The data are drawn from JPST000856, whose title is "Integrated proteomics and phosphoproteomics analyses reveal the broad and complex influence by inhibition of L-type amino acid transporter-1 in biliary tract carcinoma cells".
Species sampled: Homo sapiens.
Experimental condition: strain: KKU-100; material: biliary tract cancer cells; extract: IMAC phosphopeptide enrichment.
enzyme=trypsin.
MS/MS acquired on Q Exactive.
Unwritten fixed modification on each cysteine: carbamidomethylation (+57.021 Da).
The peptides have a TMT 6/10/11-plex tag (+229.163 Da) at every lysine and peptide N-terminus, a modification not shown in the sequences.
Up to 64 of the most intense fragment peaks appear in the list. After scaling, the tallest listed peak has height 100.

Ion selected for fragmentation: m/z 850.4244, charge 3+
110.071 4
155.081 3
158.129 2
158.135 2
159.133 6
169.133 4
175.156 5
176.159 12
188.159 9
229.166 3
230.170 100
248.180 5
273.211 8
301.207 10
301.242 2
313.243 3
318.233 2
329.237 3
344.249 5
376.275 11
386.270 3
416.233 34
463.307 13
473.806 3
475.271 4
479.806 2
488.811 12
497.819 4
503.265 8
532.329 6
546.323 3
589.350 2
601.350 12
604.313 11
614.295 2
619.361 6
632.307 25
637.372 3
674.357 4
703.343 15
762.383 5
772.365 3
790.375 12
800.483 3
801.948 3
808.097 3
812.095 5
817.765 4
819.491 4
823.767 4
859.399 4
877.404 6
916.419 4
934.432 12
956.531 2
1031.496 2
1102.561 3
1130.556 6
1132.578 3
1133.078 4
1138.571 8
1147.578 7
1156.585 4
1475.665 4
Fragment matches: int. GP (155.081) | intact tag (230.170) | a1 (273.211) | b1 (301.207) | y1 (376.275) | b2 (416.233) | y2 (463.307) | a3 (475.271) | y5-H3PO4++ (488.811) | b3 (503.265) | y3-H3PO4 (532.329) | y6-H3PO4++ (546.323) | a4 (604.313) | b4-H2O (614.295) | y4-H3PO4 (619.361) | b4 (632.307) | b5 (703.343) | a6 (762.383) | b6-H2O (772.365) | b6 (790.375) | parent-H3PO4+++ (817.765) | b7-H2O (859.399) | b7 (877.404) | b8-H2O (916.419) | b8 (934.432) | a10 (1102.561) | b10 (1130.556) | b13 (1475.665)
Proposed peptide: ADSEASSGPVTEDKSS(+79.97)SK, probability 80% or ADSEASSGPVTEDKS(+79.97)SSK, probability 20%
These differ only in where the modification sits.
From protein: SLIT-ROBO Rho GTPase-activating protein 1 (SRGAP1, Q7Z6B7) | Residues: 814-831